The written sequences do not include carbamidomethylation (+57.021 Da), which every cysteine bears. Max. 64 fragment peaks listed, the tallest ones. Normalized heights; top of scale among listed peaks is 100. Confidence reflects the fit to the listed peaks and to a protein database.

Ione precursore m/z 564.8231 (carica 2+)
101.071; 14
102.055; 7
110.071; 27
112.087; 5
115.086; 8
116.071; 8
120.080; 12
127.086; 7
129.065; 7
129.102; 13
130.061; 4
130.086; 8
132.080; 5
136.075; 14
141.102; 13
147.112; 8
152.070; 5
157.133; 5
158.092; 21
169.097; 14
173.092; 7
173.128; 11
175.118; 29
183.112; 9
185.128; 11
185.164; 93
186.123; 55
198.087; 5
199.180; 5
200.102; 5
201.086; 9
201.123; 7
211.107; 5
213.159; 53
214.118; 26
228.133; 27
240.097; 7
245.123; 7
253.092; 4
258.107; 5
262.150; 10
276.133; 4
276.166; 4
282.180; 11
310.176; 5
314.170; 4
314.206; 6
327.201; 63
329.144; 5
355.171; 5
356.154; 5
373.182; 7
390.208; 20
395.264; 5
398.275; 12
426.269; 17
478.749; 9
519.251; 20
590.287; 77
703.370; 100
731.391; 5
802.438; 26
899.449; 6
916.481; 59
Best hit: VLNVIAEQSR
Certainty: secure, 99%
Theoretical neutral mass: 1127.6299 Da | Precursor mass error: +1.6 ppm | Explained intensity: 76% | Bond coverage: 8 of 9 | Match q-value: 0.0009 | Protein match: BMA-DLG-1 (Bma-dlg-1, A0A0I9N4K6) | Protein positions: 889-898 | Taxon: Brugia malayi | Measured neutral mass: 1127.632 Da | Order not shown by the fragments: V1-L2
Ion assignments: y1 = 175.118 | y2 = 262.150 | y3 = 390.208 | y4 = 519.251 | y5 = 590.287 | y6 = 703.370 | y7 = 802.438 | y8 = 916.481 | b2 = 213.159 | b3 = 327.201 | b4 = 426.269 | y1-NH3 = 158.092 | y2-NH3 = 245.123 | y3-NH3 = 373.182 | y8-NH3 = 899.449 | b3-NH3 = 310.176 | a2 = 185.164 | a4 = 398.275 | internal-IA-CO = 157.133 | internal-AE-CO = 173.092 | internal-IA = 185.128 | internal-NV-CO = 186.123 | internal-AE = 201.086 | internal-NV = 214.118 | internal-LN = 228.133 | internal-EQ-H2O = 240.097 | internal-EQ = 258.107 | internal-IAE = 314.170 | internal-AEQ = 329.144 | immonium Q = 101.071 | immonium E = 102.055 | immonium R-NH3 = 112.087

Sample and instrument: Sampled organism(s): Brugia malayi. Digested with trypsin. Instrument: Q Exactive (fragmentation by HCD).